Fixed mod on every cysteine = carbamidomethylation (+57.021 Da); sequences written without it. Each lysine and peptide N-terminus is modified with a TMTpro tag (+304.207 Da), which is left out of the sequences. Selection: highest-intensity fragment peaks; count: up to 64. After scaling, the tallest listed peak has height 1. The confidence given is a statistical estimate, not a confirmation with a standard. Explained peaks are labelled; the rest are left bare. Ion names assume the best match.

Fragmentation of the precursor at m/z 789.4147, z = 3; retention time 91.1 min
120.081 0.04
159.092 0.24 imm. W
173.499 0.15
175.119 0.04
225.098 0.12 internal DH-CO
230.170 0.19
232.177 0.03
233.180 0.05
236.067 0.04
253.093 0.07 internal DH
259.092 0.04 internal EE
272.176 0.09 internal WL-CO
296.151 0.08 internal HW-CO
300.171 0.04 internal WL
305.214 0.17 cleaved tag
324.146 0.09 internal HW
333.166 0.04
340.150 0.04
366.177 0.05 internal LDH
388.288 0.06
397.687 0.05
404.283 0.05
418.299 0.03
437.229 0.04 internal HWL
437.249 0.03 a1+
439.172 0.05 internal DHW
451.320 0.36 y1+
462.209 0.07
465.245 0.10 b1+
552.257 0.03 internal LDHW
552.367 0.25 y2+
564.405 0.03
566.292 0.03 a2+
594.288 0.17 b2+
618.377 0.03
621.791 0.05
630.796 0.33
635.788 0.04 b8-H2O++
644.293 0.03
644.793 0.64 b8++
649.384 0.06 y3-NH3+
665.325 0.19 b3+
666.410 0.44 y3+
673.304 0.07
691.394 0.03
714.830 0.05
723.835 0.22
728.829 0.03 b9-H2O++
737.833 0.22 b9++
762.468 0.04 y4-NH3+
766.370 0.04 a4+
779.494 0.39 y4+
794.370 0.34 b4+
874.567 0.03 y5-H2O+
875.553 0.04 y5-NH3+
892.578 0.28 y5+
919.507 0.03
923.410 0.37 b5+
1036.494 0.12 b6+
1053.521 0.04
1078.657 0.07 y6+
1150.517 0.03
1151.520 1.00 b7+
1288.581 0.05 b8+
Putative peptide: CEAEELDHWLLNTK, secure, 99%
Modifications: only the fixed ones; Theoretical neutral mass: 2365.2233 Da; Mass error: -0.4 ppm; Explained intensity: 78%; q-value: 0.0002; Stretches of unproven order: none

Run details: This sample is of Rattus norvegicus origin. The enzyme used for digestion was trypsin. Fragment spectra were generated by HCD and measured on Orbitrap Fusion.